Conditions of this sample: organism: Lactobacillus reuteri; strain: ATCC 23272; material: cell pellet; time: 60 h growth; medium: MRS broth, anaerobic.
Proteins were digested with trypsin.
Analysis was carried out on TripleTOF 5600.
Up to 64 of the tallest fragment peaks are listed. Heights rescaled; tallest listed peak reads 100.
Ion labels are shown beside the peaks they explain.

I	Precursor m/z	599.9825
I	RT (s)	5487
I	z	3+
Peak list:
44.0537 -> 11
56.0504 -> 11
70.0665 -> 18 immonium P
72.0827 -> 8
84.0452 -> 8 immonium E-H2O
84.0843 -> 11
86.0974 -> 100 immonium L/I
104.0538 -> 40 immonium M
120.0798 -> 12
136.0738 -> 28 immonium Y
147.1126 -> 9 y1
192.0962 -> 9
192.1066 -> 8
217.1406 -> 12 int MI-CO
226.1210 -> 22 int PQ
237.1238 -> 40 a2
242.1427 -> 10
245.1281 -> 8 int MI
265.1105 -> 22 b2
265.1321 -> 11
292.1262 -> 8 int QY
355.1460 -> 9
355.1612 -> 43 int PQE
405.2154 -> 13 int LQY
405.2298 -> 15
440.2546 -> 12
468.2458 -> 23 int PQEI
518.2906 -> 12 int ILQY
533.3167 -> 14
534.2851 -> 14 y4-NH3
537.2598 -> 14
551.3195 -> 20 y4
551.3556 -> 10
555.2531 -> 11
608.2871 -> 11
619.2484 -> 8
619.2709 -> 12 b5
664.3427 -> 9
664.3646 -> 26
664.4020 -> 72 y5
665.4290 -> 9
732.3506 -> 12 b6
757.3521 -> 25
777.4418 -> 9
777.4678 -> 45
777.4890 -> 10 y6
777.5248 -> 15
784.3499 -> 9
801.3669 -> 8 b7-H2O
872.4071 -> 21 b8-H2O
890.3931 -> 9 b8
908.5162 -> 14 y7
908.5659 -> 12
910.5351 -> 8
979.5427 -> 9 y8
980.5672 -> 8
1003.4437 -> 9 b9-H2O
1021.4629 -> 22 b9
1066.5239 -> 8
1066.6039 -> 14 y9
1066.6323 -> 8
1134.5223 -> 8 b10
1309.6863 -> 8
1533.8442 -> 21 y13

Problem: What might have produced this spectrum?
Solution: YTPQEISAMILQYLK
Conf.: firm, 98%